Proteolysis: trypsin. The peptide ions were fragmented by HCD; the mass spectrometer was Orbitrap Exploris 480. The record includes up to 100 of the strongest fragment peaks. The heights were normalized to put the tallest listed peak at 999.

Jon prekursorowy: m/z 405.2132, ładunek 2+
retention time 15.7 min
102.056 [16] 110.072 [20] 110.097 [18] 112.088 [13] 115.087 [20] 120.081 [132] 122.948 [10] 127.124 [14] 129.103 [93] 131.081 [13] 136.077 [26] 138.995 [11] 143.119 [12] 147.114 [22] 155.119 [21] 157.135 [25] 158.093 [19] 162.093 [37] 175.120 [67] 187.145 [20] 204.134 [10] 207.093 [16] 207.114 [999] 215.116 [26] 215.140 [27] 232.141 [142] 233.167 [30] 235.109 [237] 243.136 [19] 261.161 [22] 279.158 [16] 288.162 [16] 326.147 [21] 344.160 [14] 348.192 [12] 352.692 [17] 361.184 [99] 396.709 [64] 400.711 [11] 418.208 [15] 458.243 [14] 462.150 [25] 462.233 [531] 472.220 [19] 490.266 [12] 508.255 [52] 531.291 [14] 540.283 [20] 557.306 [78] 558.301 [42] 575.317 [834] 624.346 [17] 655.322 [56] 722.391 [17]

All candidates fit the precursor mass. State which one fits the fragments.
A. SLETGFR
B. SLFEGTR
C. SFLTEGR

SFLTEGR (C). Matches among the b and y ions: 2 for A, 4 for B and 9 for C.

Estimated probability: 99%
Peak labels:
- 102.06: E immonium
- 112.09: R-NH3 immonium
- 120.08: F immonium
- 158.09: y1-NH3
- 175.12: y1
- 187.15: LT-CO internal
- 207.11: a2
- 215.12: y2-NH3
- 215.14: LT internal
- 232.14: y2
- 233.17: FL-CO internal
- 235.11: b2
- 261.16: FL internal
- 279.16: y5-H2O(2+)
- 288.16: y5(2+)
- 344.16: y3-NH3
- 348.19: b3
- 352.69: y6-H2O(2+)
- 361.18: y3
- 462.23: y4
- 557.31: y5-H2O
- 575.32: y5
- 722.39: y6